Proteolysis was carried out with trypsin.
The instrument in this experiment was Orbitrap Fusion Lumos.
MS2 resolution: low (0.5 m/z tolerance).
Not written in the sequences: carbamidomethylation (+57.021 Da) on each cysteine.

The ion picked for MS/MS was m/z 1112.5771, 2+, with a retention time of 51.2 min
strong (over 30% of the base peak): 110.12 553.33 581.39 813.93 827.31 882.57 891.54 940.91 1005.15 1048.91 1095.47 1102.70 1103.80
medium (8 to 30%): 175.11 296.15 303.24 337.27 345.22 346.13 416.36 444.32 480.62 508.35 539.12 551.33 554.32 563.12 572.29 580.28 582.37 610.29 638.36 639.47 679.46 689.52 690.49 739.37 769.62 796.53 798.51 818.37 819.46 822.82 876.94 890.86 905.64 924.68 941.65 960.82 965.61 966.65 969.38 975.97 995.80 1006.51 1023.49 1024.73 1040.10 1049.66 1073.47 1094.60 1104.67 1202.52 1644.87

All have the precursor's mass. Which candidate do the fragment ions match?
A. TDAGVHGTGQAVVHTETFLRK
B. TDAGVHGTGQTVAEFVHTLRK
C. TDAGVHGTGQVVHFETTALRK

TDAGVHGTGQVVHFETTALRK, candidate C. The counts of b and y ions that match are 16 for A, 14 for B and 18 for C.

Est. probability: 0.99
Fragment ions:
| m/z | ion |
|---|---|
| 1103.80 | parent-H2O 2+ |
| 581.39 | b6 |
| 110.12 | imm. H |
| 1102.70 | y9 |
| 940.91 | y17 2+ |
| 553.33 | a6 |
| 345.22 | b4 |
| 638.36 | b7 |
| 689.52 | y6 |
| 416.36 | y3 |
| 582.37 | b6 M+1 |
| 1023.49 | b11 |
| 1006.51 | b11-NH3 |
| 965.61 | y8 |
| 995.80 | y19-H2O 2+ |
| 969.38 | y18 2+ |
| 1094.60 | a12 |
| 739.37 | b8 |
| 444.32 | b5 |
| 303.24 | y2 |
| 796.53 | b9 |
| 610.29 | a7 |